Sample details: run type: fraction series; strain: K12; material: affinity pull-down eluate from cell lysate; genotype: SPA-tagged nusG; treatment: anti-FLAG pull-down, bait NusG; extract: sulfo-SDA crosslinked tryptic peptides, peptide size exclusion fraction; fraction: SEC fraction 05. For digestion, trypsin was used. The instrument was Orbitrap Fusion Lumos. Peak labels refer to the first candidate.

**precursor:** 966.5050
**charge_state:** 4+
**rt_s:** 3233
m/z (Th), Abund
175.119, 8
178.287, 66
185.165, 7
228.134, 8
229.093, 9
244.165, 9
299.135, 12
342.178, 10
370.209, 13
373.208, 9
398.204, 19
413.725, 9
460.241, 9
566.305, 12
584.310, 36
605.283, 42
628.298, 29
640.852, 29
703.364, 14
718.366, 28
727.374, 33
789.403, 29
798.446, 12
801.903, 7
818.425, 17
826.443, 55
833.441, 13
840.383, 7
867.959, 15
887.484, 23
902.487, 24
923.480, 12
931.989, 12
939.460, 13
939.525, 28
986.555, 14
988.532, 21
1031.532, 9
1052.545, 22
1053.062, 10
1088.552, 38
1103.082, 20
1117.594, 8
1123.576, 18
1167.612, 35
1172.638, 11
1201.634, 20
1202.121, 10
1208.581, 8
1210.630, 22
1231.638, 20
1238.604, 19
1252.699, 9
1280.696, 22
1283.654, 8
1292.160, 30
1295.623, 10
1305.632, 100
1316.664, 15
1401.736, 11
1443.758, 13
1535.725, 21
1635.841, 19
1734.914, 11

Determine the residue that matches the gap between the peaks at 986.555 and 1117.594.
The difference is 131.039, which corresponds to methionine (M), residue mass 131.040.

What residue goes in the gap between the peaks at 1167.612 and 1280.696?
That is a gap of 113.084, so it matches leucine or isoleucine (L/I) (residue mass 113.084).

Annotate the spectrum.
228.134: int LN
229.093: int NN
244.165: y2
342.178: int LNN
370.209: int QLQ
413.725: b8 2+
566.305: y5
584.310: b11 2+
640.852: b12 2+
703.364: y6
727.374: b7
798.446: a8
818.425: y15 2+
826.443: b8
867.959: y16 2+
887.484: y8
923.480: y17-NH3 2+
931.989: y17 2+
939.525: b9
986.555: y9
988.532: y18 2+
1103.082: y20 2+
1117.594: y10
1167.612: b11
1201.634: y22-H2O 2+
1202.121: y22-NH3 2+
1210.630: y22 2+
1231.638: y11
1252.699: a12
1280.696: b12
1283.654: y23-NH3 2+
1292.160: y23 2+
1401.736: y13
1443.758: b13
1635.841: y15
1734.914: y16

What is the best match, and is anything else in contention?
{"RDAVGEVVLNNLYSQTQLQVSFGINMVALHHGQPK": 0.99}

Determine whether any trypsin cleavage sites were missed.
The missed-cleavage count is 1, with no cut after R1.